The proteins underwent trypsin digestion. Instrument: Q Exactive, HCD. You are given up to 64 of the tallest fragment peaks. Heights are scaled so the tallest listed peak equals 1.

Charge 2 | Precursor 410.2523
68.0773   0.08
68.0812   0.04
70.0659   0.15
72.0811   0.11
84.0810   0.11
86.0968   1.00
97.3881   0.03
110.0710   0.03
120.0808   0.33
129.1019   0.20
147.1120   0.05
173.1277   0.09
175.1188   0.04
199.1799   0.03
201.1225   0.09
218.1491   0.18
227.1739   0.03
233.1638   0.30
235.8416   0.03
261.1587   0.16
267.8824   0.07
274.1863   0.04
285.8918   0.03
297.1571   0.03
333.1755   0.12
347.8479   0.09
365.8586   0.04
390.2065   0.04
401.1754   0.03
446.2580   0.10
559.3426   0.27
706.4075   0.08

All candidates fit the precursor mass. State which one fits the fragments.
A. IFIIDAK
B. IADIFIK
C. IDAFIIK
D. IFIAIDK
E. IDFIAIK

Answer: A

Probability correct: 99%
Peaks accounted for: immonium L/I = 86.0968, immonium F = 120.0808, a2 = 233.1638, y5 = 559.3426, y1-H2O = 129.1019, y2 = 218.1491, b2 = 261.1587, y3 = 333.1755, immonium K-NH3 = 84.0810, y4 = 446.2580, y2-NH3 = 201.1225, y6 = 706.4075, y1 = 147.1120, internal II = 227.1739, internal II-CO = 199.1799